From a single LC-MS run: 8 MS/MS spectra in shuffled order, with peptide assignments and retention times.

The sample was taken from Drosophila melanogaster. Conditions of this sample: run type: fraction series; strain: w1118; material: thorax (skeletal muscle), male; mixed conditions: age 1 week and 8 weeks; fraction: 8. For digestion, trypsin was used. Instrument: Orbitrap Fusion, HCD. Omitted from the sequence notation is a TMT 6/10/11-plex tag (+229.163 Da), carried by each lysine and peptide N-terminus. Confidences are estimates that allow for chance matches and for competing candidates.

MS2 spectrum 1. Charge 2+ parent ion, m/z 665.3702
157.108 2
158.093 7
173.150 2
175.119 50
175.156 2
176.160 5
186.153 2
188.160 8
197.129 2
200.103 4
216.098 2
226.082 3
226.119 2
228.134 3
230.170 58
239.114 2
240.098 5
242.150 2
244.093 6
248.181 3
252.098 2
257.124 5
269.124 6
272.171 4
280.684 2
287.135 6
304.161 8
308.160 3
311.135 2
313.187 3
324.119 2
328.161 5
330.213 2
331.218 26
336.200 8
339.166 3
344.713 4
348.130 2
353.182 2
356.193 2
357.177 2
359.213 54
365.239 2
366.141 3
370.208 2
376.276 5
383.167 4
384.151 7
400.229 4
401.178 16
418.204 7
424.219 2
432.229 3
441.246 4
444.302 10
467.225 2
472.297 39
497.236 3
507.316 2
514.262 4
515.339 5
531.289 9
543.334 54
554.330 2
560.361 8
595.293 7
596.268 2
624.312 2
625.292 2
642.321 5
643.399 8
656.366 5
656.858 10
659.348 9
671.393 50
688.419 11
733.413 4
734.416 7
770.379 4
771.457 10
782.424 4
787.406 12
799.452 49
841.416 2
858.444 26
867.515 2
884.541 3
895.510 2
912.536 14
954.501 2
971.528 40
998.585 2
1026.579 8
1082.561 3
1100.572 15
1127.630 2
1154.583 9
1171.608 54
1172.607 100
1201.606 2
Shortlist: {"ELAQQLNER": "confident"}
Fragment matches:
y1	175.119
y2	304.161
y3	418.204
y4	531.289
y5	659.348
y6	787.406
y7	858.444
y8	971.528
b1	359.213
b2	472.297
b3	543.334
b4	671.393
b5	799.452
b6	912.536
b7	1026.579
y1-H2O	157.108
y1-NH3	158.093
y2-NH3	287.135
y3-NH3	401.178
y4-NH3	514.262
y5-NH3	642.321
y6-NH3	770.379
y7-NH3	841.416
y8-NH3	954.501
b5-NH3	782.424
b6-NH3	895.510
a1	331.218
a2	444.302
a3	515.339
a4	643.399
a5	771.457
a6	884.541
a7	998.585
parent-H2O^2+	656.366
parent-NH3^2+	656.858
int AQ	200.103
int NE-CO	216.098
int NE-H2O	226.082
int LN	228.134
int QL	242.150
int NE	244.093
int QQ	257.124
int LAQ	313.187
int AQQ	328.161
int LNE-H2O	339.166
int QLN	356.193
int LNE	357.177
int QQL	370.208
int LAQQ	441.246
tag ion	230.170
Eluted at 36.6 min

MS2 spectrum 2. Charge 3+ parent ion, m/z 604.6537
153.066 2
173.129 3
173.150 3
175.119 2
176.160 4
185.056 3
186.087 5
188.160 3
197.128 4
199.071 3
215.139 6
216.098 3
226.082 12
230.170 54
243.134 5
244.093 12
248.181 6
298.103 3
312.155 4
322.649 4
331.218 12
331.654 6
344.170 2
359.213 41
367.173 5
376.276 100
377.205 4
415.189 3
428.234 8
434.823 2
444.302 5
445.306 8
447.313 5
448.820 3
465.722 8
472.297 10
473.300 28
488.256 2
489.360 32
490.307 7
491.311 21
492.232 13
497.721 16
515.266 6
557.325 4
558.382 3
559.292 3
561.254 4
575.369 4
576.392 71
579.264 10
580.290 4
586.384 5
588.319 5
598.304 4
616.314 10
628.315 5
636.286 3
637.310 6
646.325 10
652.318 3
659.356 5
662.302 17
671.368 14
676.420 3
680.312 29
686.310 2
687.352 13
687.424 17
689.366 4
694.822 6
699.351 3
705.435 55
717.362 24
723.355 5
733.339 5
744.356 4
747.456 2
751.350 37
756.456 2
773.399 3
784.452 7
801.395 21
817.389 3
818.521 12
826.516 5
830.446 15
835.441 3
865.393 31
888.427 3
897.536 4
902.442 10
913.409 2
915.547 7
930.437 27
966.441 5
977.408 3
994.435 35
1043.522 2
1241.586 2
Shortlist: {"M[Oxidation]DSTANELESIK": "confident"}
Fragment matches:
y1	376.276
y2	489.360
y3	576.392
y4	705.435
y5	818.521
b1	377.205
b2	492.232
b3	579.264
b4	680.312
b5	751.350
b6	865.393
b7	994.435
y3-H2O	558.382
y4-H2O	687.424
b2-CH4SO	428.234
b3-CH4SO	515.266
b3-H2O	561.254
b4-CH4SO	616.314
b4-H2O	662.302
b5-CH4SO	687.352
b5-H2O	733.339
b6-CH4SO	801.395
b7-CH4SO	930.437
b7-NH3	977.408
b8-CH4SO	1043.522
a4	652.318
a5	723.355
a7	966.441
int AN	186.087
int EL-CO	215.139
int NE-CO	216.098
int NE-H2O	226.082
int EL	243.134
int NE	244.093
tag ion	230.170
Eluted at 59.1 min

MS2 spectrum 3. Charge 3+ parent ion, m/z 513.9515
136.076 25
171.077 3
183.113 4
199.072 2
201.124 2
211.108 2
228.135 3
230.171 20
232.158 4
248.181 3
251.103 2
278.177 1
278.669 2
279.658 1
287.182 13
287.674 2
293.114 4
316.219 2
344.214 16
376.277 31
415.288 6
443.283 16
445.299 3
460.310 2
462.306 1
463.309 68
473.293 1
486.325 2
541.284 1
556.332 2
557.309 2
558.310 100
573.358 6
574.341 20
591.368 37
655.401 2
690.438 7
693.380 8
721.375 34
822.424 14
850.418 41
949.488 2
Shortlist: {"NVDYEVQSK": "confident"}
Fragment matches:
y1	376.277
y2	463.309
y2^2+	232.158
y3	591.368
y4	690.438
b1	344.214
b2	443.283
b3	558.310
b4	721.375
b5	850.418
b6	949.488
y2-H2O	445.299
y3-H2O	573.358
y3-NH3	574.341
y3-H2O^2+	287.182
y3-NH3^2+	287.674
b3-NH3	541.284
a1	316.219
a2	415.288
a4	693.380
a5	822.424
int VQ	228.135
int YE	293.114
imm Y	136.076
tag ion	230.171
Eluted at 37.6 min

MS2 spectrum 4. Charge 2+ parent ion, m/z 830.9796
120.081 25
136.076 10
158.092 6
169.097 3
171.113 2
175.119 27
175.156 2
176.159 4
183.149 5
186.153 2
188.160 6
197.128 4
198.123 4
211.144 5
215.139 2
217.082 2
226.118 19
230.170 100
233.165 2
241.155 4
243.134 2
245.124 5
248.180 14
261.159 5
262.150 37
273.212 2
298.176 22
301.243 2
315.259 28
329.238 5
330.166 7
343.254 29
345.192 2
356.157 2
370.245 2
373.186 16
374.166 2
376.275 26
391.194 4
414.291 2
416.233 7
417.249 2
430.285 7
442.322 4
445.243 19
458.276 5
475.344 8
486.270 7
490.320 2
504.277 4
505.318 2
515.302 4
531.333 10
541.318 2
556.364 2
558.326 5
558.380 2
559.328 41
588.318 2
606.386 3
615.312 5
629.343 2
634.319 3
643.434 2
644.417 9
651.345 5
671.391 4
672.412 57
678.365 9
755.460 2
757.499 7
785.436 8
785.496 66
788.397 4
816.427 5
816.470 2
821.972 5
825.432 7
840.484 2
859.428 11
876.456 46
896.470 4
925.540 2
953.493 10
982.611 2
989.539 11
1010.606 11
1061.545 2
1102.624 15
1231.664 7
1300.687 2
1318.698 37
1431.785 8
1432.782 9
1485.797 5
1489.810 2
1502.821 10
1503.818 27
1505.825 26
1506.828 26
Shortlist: {"ISELLPQFLESR": "confident"}
Fragment matches:
y1	175.119
y2	262.150
y3	391.194
y4	504.277
y5	651.345
y7	876.456
y8	989.539
y9	1102.624
y10	1231.664
y11	1318.698
b1	343.254
b2	430.285
b3	559.328
b4	672.412
b5	785.496
b7	1010.606
y1-NH3	158.092
y2-NH3	245.124
y3-H2O	373.186
y3-NH3	374.166
y4-H2O	486.270
y5-NH3	634.319
y7-NH3	859.428
y11-H2O	1300.687
b3-H2O	541.318
a1	315.259
a3	531.333
a4	644.417
a5	757.499
a7	982.611
parent-H2O^2+	821.972
int LP-CO	183.149
int PQ-CO	198.123
int LP	211.144
int EL-CO	215.139
int SE	217.082
int PQ	226.118
int FL-CO	233.165
int EL	243.134
int FL	261.159
int SEL	330.166
int PQFLE	615.312
imm F	120.081
tag ion	230.170
Eluted at 127.6 min

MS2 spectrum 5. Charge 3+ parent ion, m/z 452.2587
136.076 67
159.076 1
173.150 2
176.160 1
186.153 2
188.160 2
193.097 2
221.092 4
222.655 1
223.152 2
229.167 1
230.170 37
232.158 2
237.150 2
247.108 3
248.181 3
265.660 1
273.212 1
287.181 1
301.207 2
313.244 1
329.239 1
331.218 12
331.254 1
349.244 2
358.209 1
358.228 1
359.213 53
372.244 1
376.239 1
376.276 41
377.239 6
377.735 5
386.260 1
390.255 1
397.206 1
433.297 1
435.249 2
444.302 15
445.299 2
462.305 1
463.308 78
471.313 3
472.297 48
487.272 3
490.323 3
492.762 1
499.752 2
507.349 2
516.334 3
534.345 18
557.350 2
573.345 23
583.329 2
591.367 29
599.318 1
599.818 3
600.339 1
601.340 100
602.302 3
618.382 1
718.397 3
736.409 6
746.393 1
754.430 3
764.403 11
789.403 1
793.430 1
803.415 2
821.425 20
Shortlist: {"EIEYGASK": "confident"}
Fragment matches:
y1	376.276
y2	463.308
y2^2+	232.158
y3	534.345
y4	591.367
y5	754.430
b1	359.213
b2	472.297
b3	601.340
b4	764.403
b5	821.425
y2-H2O	445.299
y2-H2O^2+	223.152
y3-H2O	516.334
y4-H2O^2+	287.181
b3-H2O	583.329
b4-H2O	746.393
b5-H2O	803.415
a1	331.218
a2	444.302
a3	573.345
a4	736.409
a5	793.430
int AS	159.076
int YG-CO	193.097
int YG	221.092
imm Y	136.076
tag ion	230.170
Eluted at 38.2 min

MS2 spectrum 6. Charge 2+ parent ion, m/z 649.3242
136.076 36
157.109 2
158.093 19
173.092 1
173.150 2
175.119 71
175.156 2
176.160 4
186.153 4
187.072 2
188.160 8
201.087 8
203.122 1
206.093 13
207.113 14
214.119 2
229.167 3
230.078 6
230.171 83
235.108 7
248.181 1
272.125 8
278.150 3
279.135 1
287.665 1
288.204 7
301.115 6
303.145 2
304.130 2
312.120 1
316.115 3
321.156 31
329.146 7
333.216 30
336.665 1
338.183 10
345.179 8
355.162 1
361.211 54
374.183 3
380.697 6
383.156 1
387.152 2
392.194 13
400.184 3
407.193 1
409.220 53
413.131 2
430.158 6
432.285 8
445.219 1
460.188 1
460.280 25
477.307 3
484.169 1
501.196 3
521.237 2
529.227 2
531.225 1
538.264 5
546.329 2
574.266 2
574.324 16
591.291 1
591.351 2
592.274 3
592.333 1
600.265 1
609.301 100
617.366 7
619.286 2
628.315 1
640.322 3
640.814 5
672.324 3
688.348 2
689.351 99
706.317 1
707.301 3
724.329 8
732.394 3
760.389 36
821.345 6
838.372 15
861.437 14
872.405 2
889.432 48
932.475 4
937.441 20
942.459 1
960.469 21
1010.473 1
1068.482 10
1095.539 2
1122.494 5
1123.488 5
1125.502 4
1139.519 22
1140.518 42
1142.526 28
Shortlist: {"MVNDAEAYR": "confident"}
Fragment matches:
y1	175.119
y2	338.183
y3	409.220
y4	538.264
y5	609.301
y6	724.329
y7	838.372
y8	937.441
b1	361.211
b2	460.280
b3	574.324
b4	689.351
b5	760.389
b6	889.432
b7	960.469
y1-H2O	157.109
y1-NH3	158.093
y2-NH3	321.156
y3-NH3	392.194
y4-NH3	521.237
y5-H2O	591.291
y5-NH3	592.274
y6-H2O	706.317
y6-NH3	707.301
y7-NH3	821.345
b4-NH3	672.324
b6-NH3	872.405
b7-H2O	942.459
a1	333.216
a2	432.285
a3	546.329
a5	732.394
a6	861.437
a7	932.475
parent-H2O^2+	640.322
parent-NH3^2+	640.814
int AE-CO	173.092
int DA	187.072
int AE	201.087
int AY-CO	207.113
int VN	214.119
int ND	230.078
int AY	235.108
int AEA	272.125
int NDA	301.115
int DAE	316.115
int VND	329.146
int DAEA	387.152
int VNDA	400.184
int NDAE	430.158
imm Y	136.076
tag ion	230.171
Eluted at 34.1 min

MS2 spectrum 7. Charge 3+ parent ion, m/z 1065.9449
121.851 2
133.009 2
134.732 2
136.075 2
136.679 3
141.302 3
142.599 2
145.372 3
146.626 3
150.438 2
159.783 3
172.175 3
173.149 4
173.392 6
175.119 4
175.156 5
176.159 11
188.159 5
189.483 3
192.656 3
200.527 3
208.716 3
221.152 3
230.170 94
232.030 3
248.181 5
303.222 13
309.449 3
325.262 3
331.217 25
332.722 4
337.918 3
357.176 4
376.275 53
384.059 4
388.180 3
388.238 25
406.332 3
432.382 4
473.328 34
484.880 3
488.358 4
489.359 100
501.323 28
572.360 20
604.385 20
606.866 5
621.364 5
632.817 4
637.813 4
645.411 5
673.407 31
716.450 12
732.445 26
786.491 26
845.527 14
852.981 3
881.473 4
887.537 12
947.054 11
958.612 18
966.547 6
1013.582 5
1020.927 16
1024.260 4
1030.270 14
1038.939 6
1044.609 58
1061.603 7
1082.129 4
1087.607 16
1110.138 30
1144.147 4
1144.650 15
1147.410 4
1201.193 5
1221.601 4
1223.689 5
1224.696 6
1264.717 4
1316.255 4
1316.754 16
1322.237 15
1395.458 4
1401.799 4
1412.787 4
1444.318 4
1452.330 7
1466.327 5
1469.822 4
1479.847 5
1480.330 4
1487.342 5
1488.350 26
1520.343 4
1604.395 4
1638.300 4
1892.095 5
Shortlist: {"TGIATLTM[Oxidation]NRPPVNGLNLELLQDLK": "confident"}
Fragment matches:
y1	376.275
y2	489.359
y3	604.385
y4	732.445
y5	845.527
y6	958.612
y15	1892.095
b1	331.217
b2	388.238
b3	501.323
b4	572.360
b5	673.407
b6	786.491
b7	887.537
b21-H2O^2+	1223.689
a1	303.222
a3	473.328
a5	645.411
parent-CH4SO^3+	1044.609
int NLE	357.176
tag ion	230.170
Eluted at 131.7 min

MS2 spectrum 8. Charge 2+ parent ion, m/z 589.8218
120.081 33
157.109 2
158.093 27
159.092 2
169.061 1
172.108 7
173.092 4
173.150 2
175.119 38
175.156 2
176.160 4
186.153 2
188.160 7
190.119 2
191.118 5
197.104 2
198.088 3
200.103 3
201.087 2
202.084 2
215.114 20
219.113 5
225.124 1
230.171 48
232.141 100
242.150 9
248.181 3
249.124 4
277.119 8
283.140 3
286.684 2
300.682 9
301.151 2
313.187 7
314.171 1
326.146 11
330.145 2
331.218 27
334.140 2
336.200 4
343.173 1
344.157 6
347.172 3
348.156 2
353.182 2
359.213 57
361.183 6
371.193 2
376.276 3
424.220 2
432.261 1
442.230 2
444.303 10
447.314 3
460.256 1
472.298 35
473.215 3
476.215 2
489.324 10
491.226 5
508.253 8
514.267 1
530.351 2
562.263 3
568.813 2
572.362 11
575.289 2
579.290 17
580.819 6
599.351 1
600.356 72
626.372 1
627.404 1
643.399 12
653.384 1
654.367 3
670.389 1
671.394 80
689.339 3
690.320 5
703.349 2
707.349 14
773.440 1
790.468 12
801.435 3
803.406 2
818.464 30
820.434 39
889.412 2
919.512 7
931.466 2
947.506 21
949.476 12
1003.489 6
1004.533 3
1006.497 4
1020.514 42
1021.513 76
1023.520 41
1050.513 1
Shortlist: {"ELQAFEGR": "confident"}
Fragment matches:
y1	175.119
y2	232.141
y3	361.183
y4	508.253
y5	579.290
y6	707.349
y7	820.434
b1	359.213
b2	472.298
b3	600.356
b4	671.394
b5	818.464
b6	947.506
b7	1004.533
y1-H2O	157.109
y1-NH3	158.093
y2-NH3	215.114
y3-H2O	343.173
y3-NH3	344.157
y4-NH3	491.226
y5-NH3	562.263
y6-H2O	689.339
y6-NH3	690.320
y7-NH3	803.406
b4-H2O	653.384
b4-NH3	654.367
b5-NH3	801.435
a1	331.218
a2	444.303
a3	572.362
a4	643.399
a5	790.468
a6	919.512
parent-H2O^2+	580.819
int QA-CO	172.108
int AF-CO	191.118
int QA	200.103
int AF	219.113
int LQ	242.150
int FE-CO	249.124
int FE	277.119
int LQA	313.187
int AFE-H2O	330.145
int FEG	334.140
int QAF	347.172
int AFE	348.156
int LQAF	460.256
int QAFE	476.215
imm F	120.081
tag ion	230.171
Eluted at 44.7 min